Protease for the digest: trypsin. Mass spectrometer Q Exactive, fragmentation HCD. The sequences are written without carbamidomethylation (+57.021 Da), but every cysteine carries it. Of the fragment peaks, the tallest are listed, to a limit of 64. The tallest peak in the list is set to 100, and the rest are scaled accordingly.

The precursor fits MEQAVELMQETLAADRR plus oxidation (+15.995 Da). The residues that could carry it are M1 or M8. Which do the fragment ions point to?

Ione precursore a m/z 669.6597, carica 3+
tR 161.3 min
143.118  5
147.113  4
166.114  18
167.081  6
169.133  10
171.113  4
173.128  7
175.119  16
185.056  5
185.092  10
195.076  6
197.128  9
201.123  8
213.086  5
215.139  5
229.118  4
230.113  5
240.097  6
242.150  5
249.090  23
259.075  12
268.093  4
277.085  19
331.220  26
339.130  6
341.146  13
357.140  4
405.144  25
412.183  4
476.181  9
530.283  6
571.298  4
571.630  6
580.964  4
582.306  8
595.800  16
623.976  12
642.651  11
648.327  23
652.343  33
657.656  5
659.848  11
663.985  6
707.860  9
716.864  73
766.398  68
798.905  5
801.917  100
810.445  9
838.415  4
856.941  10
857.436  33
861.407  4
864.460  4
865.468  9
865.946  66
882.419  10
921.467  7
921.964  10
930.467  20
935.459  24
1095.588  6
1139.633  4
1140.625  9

M1 accounts for y12^2+ at 716.864, y13^2+ at 766.398 and y14^2+ at 801.917, which M8 cannot do. The residue carrying it is M1: M[Oxidation]EQAVELMQETLAADRR.

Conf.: near certain, 99%
Matched peaks: 175.12 [y1 +R] | 331.22 [y2 +R] | 166.11 [y2^2+] | 530.28 [y9^2+] | 595.80 [y10^2+ +M] | 652.34 [y11^2+ +L] | 716.86 [y12^2+ +E] | 766.40 [y13^2+ +V] | 801.92 [y14^2+ +A] | 865.95 [y15^2+ +Q] | 930.47 [y16^2+ +E] | 277.09 [b2 +M[Oxidation]E] | 405.14 [b3 +Q] | 476.18 [b4 +A] | 571.30 [y5-17] | 707.86 [y12-18^2+] | 856.94 [y15-18^2+] | 857.44 [y15-17^2+] | 921.47 [y16-18^2+] | 213.09 [b2-64] | 259.08 [b2-18] | 341.15 [b3-64] | 412.18 [b4-64] | 249.09 [a2] | 648.33 [parent-64^3+] | 663.99 [parent-17^3+] | 143.12 [int AV-28] | 171.11 [int AV] | 197.13 [int TL-18] | 201.12 [int VE-28] | 215.14 [int TL] | 229.12 [int VE] | 921.96 [y16-18^2+ isotope]